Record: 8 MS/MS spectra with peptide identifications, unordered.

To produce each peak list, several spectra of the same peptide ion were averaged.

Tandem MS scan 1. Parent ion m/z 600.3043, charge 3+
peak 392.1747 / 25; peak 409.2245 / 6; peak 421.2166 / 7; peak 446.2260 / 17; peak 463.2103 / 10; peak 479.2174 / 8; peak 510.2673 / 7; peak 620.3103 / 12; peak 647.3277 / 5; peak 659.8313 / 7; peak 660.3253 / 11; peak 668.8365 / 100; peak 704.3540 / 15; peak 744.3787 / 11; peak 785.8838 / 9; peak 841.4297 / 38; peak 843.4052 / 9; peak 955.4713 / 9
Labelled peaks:
y3 409.2245
y4 510.2673
y5 647.3277
y6 744.3787
y7 841.4297
y7 2+ 421.2166
y8 955.4713
y12 2+ 620.3103
y13 2+ 668.8365
y14 2+ 704.3540
y15 2+ 785.8838
y16 2+ 843.4052
b3 392.1747
b4 463.2103
y13-H2O 2+ 659.8313
y13-NH3 2+ 660.3253
Peptide: IDYAPGGGLNPPHTHPR
Assignment confidence: 0.99
Molecular formula: C80H119N25O23
Bond coverage: 11 of 16

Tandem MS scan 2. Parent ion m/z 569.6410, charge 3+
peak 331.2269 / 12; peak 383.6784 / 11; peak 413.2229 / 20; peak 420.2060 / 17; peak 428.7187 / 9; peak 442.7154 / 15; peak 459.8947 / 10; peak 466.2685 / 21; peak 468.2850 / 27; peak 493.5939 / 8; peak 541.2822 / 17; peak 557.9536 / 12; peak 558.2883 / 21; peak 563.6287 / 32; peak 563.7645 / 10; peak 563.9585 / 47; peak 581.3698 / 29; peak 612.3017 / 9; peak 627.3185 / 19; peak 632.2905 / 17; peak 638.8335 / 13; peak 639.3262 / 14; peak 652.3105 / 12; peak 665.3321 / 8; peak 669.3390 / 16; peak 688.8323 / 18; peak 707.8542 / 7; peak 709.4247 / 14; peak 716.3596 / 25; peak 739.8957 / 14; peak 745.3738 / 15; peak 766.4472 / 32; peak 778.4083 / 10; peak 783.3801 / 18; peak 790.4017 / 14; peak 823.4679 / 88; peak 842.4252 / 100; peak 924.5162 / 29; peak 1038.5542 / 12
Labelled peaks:
y3 331.2269
y4 468.2850
y5 581.3698
y6 709.4247
y7 766.4472
y8 823.4679
y9 924.5162
y10 1038.5542
y13 2+ 716.3596
b3 413.2229
b4 541.2822
b5 669.3390
b6 783.3801
b7 2+ 442.7154
b10 2+ 563.7645
b12 2+ 688.8323
y12-H2O 2+ 638.8335
y12-NH3 2+ 639.3262
y13-NH3 2+ 707.8542
b5-NH3 652.3105
b6-NH3 2+ 383.6784
prec-H2O 3+ 563.6287
prec-NH3 3+ 563.9585
Peptide: KFHQQNTGGQLHALK
Assignment confidence: 0.99
Molecular formula: C75H119N25O21
Bond coverage: 11 of 14

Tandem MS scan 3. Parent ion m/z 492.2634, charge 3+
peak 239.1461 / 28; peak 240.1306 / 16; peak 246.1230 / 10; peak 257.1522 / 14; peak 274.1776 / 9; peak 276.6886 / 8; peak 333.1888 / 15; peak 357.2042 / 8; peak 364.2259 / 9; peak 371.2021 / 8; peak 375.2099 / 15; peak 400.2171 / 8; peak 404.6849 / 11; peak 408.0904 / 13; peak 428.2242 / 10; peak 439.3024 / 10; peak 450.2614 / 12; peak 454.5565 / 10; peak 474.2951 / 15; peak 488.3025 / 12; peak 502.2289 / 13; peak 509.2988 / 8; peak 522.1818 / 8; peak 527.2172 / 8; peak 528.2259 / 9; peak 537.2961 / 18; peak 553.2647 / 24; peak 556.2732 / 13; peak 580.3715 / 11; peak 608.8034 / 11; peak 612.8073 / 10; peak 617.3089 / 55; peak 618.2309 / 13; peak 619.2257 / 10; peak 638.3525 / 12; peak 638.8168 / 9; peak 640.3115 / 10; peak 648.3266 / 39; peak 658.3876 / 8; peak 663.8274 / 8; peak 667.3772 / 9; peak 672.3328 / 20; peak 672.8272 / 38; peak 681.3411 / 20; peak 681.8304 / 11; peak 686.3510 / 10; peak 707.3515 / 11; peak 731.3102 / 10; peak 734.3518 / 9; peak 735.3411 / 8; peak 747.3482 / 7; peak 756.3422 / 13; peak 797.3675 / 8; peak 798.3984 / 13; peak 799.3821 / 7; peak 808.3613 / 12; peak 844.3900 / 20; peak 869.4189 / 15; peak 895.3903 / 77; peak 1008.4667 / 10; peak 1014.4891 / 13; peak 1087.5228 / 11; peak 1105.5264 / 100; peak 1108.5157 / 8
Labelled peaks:
y3 375.2099
y4 488.3025
y5 648.3266
y6 808.3613
y6 2+ 404.6849
y7 895.3903
y8 1008.4667
y9 1105.5264
y9 2+ 553.2647
y10 2+ 617.3089
y11 2+ 681.3411
y11 3+ 454.5565
b5 580.3715
y3-H2O 357.2042
y9-H2O 1087.5228
y10-NH3 2+ 608.8034
y11-H2O 2+ 672.3328
y11-NH3 2+ 672.8272
b4-NH3 450.2614
int(SC(+57.02)C(+57.02)) 408.0904
int(C(+57.02)IID) 502.2289
int(PISC(+57.02)C(+57.02)) 618.2309
int(PISC(+57.02)C(+57.02)I) 731.3102
int(PISC(+57.02)C(+57.02)) iso1 619.2257
Peptide: IQKPISC(+57.02)C(+57.02)IIDK
Assignment confidence: 0.99
Molecular formula: C63H111N17O19S2
Bond coverage: 9 of 11

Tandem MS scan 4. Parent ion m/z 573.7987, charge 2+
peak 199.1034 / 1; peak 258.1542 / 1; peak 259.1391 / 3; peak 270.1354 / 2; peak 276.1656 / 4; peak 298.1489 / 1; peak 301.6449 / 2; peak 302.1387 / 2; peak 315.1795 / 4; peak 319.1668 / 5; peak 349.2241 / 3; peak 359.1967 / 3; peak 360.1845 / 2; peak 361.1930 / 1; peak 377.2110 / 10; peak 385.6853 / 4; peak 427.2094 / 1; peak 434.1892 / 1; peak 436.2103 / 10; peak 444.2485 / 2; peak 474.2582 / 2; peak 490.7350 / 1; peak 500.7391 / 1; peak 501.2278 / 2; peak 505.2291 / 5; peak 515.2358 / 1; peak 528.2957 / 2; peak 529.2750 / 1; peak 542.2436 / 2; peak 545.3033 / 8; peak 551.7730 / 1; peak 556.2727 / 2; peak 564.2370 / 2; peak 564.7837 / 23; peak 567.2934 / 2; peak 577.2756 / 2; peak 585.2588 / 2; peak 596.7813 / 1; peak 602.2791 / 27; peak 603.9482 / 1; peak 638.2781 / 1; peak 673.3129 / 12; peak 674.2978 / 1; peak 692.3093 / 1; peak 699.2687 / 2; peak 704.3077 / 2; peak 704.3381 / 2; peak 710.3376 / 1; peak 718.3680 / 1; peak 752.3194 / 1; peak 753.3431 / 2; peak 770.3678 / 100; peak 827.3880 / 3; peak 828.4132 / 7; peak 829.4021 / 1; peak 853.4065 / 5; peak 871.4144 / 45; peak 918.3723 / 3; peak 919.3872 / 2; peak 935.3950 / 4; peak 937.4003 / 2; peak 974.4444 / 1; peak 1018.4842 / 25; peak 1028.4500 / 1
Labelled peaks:
y3 319.1668
y4 434.1892
y5 505.2291
y6 602.2791
y6 2+ 301.6449
y7 673.3129
y8 770.3678
y8 2+ 385.6853
y9 871.4144
y9 2+ 436.2103
y10 1018.4842
b2 276.1656
b3 377.2110
b4 474.2582
b5 545.3033
b8 828.4132
y3-NH3 302.1387
y6-NH3 585.2588
y8-NH3 753.3431
y9-H2O 853.4065
y9-H2O 2+ 427.2094
y10-H2O 2+ 500.7391
y10-NH3 2+ 501.2278
b2-H2O 258.1542
b2-NH3 259.1391
b3-H2O 359.1967
b3-NH3 360.1845
a3 349.2241
prec-H2O 2+ 564.7837
int(TP) 199.1034
int(TPA) 270.1354
Peptide: KFTPAPADSGR
Assignment confidence: 0.99
Molecular formula: C50H79N15O16
Bond coverage: 8 of 10

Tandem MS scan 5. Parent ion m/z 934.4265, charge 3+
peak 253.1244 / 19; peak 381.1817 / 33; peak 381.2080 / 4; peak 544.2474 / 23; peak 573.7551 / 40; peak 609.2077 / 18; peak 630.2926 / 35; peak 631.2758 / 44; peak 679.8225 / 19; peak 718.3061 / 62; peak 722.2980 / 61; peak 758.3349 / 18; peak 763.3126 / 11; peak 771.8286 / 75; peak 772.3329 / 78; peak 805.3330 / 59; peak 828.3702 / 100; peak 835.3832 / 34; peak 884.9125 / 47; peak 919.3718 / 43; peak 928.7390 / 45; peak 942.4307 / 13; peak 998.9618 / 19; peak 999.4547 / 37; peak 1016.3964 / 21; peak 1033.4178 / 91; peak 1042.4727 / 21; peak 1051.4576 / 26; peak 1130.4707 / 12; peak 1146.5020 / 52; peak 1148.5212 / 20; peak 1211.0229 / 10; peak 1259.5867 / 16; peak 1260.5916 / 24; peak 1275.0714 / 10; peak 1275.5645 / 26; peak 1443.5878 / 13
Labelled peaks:
y2 253.1244
y3 381.1817
y4 544.2474
y5 631.2758
y6 718.3061
y7 805.3330
y8 919.3718
y9 1033.4178
y10 1146.5020
y10 2+ 573.7551
y11 1259.5867
y11 2+ 630.2926
y12 2+ 679.8225
b7 722.2980
b8 835.3832
b10 1051.4576
b13 1443.5878
b14 2+ 771.8286
b15 2+ 828.3702
b16 2+ 884.9125
b18 2+ 998.9618
b19 2+ 1042.4727
b22 2+ 1211.0229
b23 2+ 1275.0714
y9-NH3 1016.3964
b14-NH3 2+ 763.3126
prec-NH3 3+ 928.7390
b14 2+ iso1 772.3329
b18 2+ iso1 999.4547
y11 iso1 1260.5916
b23 2+ iso1 1275.5645
Peptide: HLDPSDGISEYNDVILNNSSSYQPH
Assignment confidence: 0.99
Molecular formula: C120H177N33O45
Bond coverage: 14 of 24

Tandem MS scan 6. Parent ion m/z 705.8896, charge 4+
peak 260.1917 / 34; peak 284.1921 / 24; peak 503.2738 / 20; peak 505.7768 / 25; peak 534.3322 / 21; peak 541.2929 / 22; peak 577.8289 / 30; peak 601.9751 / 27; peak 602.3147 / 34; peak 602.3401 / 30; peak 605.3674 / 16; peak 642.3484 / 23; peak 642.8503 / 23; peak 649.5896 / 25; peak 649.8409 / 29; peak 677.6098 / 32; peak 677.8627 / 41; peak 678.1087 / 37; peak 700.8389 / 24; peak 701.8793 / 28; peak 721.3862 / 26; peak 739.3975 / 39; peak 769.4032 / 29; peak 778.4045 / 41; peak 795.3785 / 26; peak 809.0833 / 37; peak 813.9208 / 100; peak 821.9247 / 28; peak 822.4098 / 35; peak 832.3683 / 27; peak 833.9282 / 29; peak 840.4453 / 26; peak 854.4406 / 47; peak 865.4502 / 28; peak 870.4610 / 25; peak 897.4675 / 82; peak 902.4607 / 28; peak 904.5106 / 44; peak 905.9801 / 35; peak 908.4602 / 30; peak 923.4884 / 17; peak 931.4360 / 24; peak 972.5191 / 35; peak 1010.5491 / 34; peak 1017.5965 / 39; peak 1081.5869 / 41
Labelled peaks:
y2 260.1917
y4 503.2738
y5 602.3401
y6 739.3975
y7 840.4453
y8 897.4675
y9 1010.5491
y9 2+ 505.7768
y10 1081.5869
y10 2+ 541.2929
y15 2+ 769.4032
y16 2+ 833.9282
y17 2+ 902.4607
y17 3+ 601.9751
y25 3+ 865.4502
y26 4+ 677.6098
b3 284.1921
b5 534.3322
b6 605.3674
b9 904.5106
b10 1017.5965
b11 2+ 577.8289
b12 2+ 642.3484
b13 2+ 677.8627
b14 2+ 721.3862
b15 2+ 778.4045
b16 2+ 813.9208
b17 2+ 870.4610
b18 2+ 905.9801
b25 3+ 854.4406
y17 3+ iso1 602.3147
b12 2+ iso1 642.8503
Peptide: ILGLHAADLIHEASNAIALGTHVQDIK
Assignment confidence: 0.99
Molecular formula: C125H206N36O38
Bond coverage: 21 of 26

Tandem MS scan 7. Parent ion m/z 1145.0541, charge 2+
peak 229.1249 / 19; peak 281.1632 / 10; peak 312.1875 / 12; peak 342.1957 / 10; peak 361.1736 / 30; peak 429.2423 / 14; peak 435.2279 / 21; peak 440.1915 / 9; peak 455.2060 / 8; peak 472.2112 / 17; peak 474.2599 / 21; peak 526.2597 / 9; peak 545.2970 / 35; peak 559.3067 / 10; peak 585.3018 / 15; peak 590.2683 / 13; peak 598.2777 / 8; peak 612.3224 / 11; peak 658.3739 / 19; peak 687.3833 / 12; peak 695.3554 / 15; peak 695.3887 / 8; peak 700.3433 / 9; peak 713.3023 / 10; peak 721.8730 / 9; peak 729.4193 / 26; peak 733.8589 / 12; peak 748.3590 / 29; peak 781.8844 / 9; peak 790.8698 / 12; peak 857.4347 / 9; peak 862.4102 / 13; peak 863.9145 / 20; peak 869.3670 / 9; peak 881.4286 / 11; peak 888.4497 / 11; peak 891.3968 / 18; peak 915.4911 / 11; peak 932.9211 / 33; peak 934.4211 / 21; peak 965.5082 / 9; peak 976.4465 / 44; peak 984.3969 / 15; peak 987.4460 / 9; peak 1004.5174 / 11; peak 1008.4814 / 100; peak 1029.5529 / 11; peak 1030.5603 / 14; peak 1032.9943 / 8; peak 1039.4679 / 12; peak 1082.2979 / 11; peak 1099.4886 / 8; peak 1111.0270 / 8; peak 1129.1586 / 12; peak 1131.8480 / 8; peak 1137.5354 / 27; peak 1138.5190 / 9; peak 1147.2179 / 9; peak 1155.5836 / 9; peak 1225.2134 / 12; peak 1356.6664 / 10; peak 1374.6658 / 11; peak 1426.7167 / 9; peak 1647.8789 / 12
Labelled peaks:
y3 361.1736
y4 474.2599
y5 545.2970
y6 658.3739
y7 729.4193
y8 915.4911
y9 1029.5529
y12 1426.7167
y17 2+ 1008.4814
b4 472.2112
b5 585.3018
b6 748.3590
b8 934.4211
int(PTL) 312.1875
int(PTLYD) 590.2683
Peptide: LC(+57.02)PTLYDAYYNWAIAIADR
Assignment confidence: 0.99
Molecular formula: C106H153N25O30S
Bond coverage: 13 of 18

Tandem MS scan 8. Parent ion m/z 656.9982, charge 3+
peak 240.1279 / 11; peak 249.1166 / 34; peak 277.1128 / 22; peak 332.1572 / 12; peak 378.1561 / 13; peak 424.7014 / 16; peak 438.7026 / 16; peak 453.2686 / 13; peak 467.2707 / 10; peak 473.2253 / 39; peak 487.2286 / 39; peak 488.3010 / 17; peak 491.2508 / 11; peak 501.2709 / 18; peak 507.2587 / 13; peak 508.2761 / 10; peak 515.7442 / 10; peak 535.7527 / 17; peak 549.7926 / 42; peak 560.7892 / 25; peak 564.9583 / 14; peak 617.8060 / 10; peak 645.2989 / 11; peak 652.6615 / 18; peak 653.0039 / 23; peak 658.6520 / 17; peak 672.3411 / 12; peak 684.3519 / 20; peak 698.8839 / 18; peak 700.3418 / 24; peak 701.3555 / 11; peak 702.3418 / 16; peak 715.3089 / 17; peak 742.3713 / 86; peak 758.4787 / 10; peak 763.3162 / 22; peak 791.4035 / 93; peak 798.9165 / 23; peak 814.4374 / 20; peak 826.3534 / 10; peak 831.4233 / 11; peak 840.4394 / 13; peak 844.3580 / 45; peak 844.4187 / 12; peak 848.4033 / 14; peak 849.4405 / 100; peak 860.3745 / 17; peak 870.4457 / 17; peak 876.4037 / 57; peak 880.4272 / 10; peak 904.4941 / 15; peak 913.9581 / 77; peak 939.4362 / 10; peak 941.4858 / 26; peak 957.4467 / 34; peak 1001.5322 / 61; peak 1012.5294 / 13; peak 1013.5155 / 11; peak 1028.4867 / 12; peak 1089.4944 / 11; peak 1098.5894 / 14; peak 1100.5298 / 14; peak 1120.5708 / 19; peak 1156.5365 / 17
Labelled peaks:
y5 715.3089
y6 844.3580
y7 957.4467
y8 1028.4867
y10 1156.5365
b6 700.3418
b8 870.4457
b9 941.4858
b10 1012.5294
b13 2+ 701.3555
y6-H2O 826.3534
y7-H2O 939.4362
a6 672.3411
Peptide: KDLDEVIGAALEFYEEK
Assignment confidence: 0.99
Molecular formula: C89H137N19O31
Bond coverage: 8 of 16

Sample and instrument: The sample material stems from Zea mays. The technique used to fragment the peptides was CID.